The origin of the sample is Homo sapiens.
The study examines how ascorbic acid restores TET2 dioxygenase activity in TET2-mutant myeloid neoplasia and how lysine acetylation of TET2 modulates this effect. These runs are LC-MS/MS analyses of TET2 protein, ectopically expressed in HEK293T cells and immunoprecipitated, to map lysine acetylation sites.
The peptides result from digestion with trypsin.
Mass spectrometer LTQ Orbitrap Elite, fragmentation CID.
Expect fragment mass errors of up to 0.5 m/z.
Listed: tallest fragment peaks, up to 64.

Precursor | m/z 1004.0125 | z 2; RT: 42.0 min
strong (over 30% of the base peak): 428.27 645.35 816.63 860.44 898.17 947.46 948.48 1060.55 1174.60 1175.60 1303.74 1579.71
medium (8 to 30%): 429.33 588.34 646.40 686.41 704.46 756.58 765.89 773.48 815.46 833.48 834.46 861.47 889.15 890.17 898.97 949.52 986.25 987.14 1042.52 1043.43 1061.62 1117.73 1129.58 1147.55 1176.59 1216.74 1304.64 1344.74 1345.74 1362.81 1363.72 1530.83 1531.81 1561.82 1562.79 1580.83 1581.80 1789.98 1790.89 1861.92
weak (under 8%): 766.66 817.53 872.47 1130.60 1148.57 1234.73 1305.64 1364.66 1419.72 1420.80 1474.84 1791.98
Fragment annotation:
y4 428.27
y4 13C 429.33
y5 588.34
y6 645.35
y6 13C 646.40
b6-18 686.41
b6 704.46
y14^2 765.89
y7 773.48
b7-18 815.46
y15^2 816.63
b7 833.48
b7 13C 834.46
y8 860.44
y8 13C 861.47
b8-18 872.47
y16-18^2 889.15
y16^2 898.17
y9 947.46
y9 13C 948.48
b9-18 1042.52
b9-18 13C 1043.43
b9 1060.55
b9 13C 1061.62
y10 1117.73
b10-18 1129.58
b10 1147.55
b10 13C 1148.57
y11 1174.60
y11 13C 1175.60
b11 1234.73
y12 1303.74
y12 13C 1304.64
b12-18 1344.74
b12-18 13C 1345.74
b12 1362.81
b12 13C 1363.72
b13 1419.72
y14 1530.83
y14 13C 1531.81
b14-18 1561.82
b14-18 13C 1562.79
b14 1579.71
b14 13C 1580.83
b16 1789.98
b16 13C 1790.89
Plausible peptides: {"VIYTGK(+42.01)EGK(+42.01)SSQGC(+57.02)PIAK": "90%"}
Modifications: acetylation on K6, acetylation on K9 and carbamidomethylation on C14
Theoretical neutral mass: 2006.0143 Da
Error: -1.9 ppm
Protein's organism: Homo sapiens